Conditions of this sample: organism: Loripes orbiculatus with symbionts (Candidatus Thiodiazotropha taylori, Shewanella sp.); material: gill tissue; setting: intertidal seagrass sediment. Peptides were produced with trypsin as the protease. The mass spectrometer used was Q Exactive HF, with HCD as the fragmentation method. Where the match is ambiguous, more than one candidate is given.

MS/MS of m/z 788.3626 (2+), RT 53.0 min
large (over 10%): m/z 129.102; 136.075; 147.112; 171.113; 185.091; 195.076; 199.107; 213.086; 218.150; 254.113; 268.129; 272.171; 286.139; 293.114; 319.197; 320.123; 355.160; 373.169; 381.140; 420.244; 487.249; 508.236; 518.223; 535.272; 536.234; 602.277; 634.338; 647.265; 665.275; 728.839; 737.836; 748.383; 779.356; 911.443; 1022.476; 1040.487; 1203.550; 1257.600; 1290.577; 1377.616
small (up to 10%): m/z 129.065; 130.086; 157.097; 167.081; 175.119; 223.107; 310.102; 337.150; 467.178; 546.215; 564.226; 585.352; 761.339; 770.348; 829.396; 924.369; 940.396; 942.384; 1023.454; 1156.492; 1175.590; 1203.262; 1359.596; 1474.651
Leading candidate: TPSSYEYNVDTTAK
Reliability: very strong, 99%
Modified residues: none
Calculated monoisotopic mass: 1574.7100 Da
Precursor mass error: +0.4 ppm
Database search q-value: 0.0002
Protein match: Fructose-1,6-bisphosphate aldolase (fba, A0A9E4U1K2)
Precursor neutral mass: 1574.711 Da
Order taken from the database: none
Explained peaks:
147.112: y1
218.150: y2
319.197: y3
420.244: y4
535.272: y5
634.338: y6
748.383: y7
911.443: y8
1040.487: y9
1203.550: y10
602.277: y10++
1290.577: y11
1377.616: y12
737.836: y13++
199.107: b2
286.139: b3
373.169: b4
536.234: b5
665.275: b6
942.384: b8
129.102: y1-H2O
130.086: y1-NH3
1022.476: y9-H2O
1359.596: y12-H2O
268.129: b3-H2O
355.160: b4-H2O
518.223: b5-H2O
647.265: b6-H2O
924.369: b8-H2O
171.113: a2
508.236: a5
779.356: precursor-H2O++
157.097: internal PS-CO
167.081: internal PS-H2O
185.091: internal PS
293.114: internal YE
467.178: internal SSYE
564.226: internal PSSYE
136.075: imm. Y